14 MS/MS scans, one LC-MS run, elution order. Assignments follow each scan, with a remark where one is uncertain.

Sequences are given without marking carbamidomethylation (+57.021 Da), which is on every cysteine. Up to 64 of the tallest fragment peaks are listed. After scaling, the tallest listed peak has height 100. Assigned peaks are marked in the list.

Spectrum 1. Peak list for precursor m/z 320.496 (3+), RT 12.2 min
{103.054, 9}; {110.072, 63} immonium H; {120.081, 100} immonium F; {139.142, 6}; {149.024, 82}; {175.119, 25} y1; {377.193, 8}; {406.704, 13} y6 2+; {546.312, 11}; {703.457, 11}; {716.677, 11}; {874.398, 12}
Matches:
- FHEENKR, probability 0.40
- something unlisted, probability 0.60
Observed mass: 958.466 Da

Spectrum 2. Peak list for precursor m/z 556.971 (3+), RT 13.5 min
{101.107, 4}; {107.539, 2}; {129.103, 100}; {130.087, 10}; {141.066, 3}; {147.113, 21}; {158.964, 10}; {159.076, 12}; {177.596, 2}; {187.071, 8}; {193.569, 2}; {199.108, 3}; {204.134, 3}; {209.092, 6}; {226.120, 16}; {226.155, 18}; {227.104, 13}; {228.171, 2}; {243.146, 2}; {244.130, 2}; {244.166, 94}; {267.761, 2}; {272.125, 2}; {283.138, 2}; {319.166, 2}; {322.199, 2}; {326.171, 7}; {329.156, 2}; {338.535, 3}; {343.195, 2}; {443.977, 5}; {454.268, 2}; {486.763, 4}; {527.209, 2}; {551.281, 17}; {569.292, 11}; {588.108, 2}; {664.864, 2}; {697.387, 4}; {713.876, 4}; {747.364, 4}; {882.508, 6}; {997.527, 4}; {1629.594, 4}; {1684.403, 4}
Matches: not identified
Observed mass: 1667.891 Da

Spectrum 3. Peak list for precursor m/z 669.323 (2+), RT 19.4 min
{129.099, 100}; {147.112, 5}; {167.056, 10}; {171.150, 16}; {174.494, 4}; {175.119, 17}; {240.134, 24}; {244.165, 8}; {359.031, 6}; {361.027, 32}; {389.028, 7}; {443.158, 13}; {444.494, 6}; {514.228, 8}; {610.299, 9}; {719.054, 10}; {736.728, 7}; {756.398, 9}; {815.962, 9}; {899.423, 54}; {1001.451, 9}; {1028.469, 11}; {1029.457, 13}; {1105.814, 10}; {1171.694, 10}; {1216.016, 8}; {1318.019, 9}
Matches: no confident match
Observed mass: 1336.631 Da

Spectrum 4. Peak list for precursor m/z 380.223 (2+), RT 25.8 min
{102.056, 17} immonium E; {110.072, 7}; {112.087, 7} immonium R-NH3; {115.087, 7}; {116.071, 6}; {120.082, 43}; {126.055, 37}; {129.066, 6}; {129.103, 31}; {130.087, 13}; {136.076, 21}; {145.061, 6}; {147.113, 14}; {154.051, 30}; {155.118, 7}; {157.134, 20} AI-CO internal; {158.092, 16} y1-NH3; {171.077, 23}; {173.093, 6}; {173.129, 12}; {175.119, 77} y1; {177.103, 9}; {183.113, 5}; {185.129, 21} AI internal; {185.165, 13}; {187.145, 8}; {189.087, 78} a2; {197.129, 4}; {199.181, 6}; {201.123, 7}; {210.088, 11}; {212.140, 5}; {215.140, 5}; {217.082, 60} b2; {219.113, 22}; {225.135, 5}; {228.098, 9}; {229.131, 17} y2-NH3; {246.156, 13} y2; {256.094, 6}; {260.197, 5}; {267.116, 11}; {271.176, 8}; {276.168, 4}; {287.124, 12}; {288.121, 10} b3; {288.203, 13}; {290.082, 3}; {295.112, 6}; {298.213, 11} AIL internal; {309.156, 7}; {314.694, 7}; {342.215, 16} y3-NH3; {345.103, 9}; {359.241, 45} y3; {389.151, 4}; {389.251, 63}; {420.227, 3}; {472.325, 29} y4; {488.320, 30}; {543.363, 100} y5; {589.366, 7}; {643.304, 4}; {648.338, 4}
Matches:
- SEAILAR, probability 0.80
- something unlisted, probability 0.20
Observed mass: 758.431 Da

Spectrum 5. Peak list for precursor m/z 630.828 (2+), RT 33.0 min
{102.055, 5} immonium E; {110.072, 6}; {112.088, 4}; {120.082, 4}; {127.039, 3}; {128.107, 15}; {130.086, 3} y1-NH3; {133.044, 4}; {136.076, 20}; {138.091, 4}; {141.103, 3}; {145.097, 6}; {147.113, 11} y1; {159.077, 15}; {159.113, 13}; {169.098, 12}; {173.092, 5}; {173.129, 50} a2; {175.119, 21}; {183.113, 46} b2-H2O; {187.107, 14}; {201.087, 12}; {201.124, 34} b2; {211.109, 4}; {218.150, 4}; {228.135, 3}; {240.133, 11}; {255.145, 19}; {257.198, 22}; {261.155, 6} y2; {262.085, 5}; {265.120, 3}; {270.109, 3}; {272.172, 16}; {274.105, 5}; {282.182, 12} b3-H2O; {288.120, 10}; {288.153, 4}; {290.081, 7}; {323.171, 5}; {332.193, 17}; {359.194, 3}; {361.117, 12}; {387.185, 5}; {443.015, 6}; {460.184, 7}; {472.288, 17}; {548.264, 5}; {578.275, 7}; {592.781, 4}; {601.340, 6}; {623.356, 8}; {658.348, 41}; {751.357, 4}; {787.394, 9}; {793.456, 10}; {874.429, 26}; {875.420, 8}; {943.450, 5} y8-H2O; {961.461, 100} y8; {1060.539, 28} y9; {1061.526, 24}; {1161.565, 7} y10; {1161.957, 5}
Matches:
- VTVKQEEEGNK, probability 0.65
- something unlisted, probability 0.35
Observed mass: 1259.641 Da

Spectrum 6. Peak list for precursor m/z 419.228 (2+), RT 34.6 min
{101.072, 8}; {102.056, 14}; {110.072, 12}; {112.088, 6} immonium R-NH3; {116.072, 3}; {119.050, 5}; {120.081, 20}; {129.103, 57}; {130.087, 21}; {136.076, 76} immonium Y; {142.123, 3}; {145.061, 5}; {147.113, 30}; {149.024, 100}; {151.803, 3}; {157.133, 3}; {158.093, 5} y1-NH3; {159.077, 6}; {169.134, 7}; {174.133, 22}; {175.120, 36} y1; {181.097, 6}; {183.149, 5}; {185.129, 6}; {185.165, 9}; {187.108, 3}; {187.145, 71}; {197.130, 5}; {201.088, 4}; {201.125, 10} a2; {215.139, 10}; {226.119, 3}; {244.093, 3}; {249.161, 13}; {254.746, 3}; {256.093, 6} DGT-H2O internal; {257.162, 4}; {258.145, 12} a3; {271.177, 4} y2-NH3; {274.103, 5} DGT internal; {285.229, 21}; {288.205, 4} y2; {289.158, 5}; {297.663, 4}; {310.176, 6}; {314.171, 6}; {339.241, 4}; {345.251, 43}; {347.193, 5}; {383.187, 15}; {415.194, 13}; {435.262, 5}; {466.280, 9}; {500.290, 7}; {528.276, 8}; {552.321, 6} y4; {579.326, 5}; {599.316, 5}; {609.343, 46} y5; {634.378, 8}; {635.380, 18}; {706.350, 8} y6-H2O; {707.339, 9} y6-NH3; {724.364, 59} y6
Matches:
- LDGTYIR, probability 0.60
- IDGNKYK, probability 0.25
- something unlisted, probability 0.15
Observed mass: 836.441 Da

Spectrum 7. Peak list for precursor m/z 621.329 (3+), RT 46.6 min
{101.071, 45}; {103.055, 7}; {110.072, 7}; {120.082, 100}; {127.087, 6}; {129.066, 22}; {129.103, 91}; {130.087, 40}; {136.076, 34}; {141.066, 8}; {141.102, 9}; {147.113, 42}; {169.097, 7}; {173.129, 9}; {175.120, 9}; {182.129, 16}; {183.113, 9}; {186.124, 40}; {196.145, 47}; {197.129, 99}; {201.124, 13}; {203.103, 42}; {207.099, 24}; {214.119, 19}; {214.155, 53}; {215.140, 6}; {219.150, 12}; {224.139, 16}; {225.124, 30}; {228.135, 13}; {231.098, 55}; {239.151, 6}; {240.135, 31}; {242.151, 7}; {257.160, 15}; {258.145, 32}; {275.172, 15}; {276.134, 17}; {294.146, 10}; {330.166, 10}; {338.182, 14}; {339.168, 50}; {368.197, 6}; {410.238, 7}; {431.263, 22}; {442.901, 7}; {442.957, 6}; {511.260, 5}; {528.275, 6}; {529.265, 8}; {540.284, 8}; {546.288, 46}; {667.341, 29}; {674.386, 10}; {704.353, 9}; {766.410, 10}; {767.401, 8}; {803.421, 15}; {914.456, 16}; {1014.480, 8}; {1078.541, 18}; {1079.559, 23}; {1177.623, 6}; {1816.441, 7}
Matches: no peptide assigned
Observed mass: 1860.965 Da

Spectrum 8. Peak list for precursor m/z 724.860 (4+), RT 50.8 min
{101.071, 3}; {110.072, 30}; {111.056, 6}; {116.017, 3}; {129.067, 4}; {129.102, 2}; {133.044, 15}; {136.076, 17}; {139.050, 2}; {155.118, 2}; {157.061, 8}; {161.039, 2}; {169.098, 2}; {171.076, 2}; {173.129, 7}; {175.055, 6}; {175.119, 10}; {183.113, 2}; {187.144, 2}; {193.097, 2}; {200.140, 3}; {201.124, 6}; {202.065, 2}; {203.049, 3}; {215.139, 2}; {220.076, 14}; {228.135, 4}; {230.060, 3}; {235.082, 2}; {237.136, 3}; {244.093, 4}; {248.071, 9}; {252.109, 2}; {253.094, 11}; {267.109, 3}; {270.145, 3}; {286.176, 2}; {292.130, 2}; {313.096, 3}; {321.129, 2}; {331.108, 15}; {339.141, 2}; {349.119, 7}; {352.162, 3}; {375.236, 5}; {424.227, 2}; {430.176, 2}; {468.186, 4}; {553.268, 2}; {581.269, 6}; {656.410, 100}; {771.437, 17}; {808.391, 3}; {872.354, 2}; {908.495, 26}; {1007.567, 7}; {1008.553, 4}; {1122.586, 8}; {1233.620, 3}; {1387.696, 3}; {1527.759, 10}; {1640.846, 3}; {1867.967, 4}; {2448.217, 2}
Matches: unassigned
Observed mass: 2895.411 Da
Some peaks fit a peptide that may have been co-isolated: CSTVLSNHELNLGGYQDVHDPAITVR (4+), giving y1 175.119, b2 248.071, b3 349.119, y3 375.236, y6 656.410, y7 771.437, y8 908.495, y9 1007.567, y10 1122.586, y14 1527.759, y15 1640.846, y17 1867.967, y22 2448.217

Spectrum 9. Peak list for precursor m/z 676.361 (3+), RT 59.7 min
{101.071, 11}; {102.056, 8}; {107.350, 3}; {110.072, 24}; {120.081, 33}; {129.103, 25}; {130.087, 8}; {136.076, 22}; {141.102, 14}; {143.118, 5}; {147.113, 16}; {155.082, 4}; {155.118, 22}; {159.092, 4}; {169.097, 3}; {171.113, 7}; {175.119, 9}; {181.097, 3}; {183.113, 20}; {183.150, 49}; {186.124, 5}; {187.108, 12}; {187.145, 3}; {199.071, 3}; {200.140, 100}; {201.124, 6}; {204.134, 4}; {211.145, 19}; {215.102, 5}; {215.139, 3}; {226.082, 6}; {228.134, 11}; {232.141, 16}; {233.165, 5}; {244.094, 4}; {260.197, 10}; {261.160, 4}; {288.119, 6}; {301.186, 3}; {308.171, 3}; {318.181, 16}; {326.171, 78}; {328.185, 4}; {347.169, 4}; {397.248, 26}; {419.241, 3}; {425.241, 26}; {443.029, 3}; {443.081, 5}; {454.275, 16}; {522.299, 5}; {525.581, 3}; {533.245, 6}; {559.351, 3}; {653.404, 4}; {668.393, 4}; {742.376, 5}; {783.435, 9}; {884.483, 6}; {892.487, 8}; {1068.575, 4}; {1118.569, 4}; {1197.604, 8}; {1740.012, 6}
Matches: unknown
Observed mass: 2026.061 Da

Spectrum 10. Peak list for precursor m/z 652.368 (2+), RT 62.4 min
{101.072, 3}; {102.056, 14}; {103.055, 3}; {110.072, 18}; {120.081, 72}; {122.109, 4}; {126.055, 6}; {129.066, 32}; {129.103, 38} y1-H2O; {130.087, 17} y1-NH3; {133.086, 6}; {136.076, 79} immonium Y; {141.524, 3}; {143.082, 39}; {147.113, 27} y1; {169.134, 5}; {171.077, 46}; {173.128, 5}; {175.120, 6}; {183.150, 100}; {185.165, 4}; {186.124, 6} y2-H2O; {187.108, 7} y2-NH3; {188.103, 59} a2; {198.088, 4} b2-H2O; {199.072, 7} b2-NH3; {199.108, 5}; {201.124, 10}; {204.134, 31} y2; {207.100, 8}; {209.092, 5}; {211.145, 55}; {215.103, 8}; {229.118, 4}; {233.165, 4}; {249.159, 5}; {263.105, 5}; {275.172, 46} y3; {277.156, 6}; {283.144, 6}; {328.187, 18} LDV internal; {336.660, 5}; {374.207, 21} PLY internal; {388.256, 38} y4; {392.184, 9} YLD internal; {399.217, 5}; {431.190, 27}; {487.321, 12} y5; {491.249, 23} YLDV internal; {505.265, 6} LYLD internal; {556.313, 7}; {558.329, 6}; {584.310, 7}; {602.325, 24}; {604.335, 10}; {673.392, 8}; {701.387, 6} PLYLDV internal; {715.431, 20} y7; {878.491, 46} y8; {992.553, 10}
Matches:
- NTPLYLDVLAGK, probability 0.98
Observed mass: 1302.721 Da | Stretches of unproven order: N1-L4, L6-D7

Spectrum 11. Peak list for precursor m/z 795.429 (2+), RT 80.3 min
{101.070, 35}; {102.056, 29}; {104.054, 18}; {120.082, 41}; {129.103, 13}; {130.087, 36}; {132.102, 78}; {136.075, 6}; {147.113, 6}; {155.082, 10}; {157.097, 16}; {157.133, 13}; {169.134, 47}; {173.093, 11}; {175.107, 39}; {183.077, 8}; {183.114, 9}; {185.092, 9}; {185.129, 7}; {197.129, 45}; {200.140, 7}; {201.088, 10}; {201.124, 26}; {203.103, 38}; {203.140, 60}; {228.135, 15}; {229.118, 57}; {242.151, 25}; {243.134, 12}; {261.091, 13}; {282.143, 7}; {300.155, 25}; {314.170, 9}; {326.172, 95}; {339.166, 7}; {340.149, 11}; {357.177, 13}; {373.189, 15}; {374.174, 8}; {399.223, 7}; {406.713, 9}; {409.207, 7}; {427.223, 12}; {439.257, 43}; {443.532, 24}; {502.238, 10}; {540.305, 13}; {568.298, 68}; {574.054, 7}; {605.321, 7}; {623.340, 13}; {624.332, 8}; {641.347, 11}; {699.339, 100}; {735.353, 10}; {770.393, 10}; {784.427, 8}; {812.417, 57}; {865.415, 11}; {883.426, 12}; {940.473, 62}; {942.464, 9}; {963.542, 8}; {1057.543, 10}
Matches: no confident match
Observed mass: 1588.843 Da

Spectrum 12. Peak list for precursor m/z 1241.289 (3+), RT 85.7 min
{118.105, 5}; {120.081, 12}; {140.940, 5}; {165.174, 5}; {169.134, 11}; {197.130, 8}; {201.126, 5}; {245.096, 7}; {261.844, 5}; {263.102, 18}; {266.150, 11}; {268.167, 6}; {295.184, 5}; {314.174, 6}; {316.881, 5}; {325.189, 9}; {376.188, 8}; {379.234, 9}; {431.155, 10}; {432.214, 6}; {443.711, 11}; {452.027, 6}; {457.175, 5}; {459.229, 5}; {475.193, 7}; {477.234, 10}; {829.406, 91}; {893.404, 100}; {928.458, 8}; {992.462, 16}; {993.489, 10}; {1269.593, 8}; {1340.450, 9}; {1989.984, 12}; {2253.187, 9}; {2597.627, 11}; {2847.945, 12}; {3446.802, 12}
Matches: unassigned
Observed mass: 3720.845 Da

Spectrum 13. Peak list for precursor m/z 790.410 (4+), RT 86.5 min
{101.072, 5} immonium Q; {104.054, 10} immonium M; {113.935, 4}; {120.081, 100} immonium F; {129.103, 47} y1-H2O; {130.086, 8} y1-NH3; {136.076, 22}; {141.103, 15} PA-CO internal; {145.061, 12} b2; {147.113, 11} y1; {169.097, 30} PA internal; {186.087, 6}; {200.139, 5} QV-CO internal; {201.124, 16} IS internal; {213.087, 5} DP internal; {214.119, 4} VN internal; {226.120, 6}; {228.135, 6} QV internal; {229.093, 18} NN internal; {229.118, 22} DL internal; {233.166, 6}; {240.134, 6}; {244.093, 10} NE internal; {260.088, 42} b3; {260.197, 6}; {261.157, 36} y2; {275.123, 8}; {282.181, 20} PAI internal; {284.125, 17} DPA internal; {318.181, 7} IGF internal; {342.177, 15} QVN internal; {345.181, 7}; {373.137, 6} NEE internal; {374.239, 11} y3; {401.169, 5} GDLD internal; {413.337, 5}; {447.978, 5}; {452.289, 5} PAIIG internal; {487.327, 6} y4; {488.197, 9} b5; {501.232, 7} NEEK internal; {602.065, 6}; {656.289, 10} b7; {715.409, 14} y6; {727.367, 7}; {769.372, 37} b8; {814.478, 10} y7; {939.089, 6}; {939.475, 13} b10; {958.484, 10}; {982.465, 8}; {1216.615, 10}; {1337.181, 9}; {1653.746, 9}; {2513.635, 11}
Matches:
- SGDLDPAIIGFIMNEEKISADQVNNILNK, probability 0.90
Observed mass: 3157.611 Da | Stretches of unproven order: S1-G2, L4-D5, P6-A7, I9-G10, F11-Q22

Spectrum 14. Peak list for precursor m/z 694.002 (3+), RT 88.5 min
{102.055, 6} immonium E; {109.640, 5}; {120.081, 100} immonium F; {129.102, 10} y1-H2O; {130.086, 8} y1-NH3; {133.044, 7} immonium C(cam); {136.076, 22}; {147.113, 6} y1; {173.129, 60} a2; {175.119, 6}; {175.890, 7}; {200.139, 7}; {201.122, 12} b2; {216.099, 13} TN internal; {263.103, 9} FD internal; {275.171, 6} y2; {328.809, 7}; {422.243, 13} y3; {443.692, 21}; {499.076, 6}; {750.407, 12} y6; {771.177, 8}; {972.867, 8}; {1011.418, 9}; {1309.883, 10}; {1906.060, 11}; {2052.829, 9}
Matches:
- SIFDFFNECGITNIFQK, probability 0.90
Observed mass: 2078.984 Da | Stretches of unproven order: S1-I2, F3-I11, T12-I14

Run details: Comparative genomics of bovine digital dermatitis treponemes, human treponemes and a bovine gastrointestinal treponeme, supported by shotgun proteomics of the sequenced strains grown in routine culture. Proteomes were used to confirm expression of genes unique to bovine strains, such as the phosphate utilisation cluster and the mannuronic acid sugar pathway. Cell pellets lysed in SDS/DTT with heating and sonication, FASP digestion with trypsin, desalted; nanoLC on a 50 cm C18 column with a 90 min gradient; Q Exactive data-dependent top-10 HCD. Recorded for this sample: material: cell pellet. The digest was prepared with trypsin. Instrument used: Q Exactive.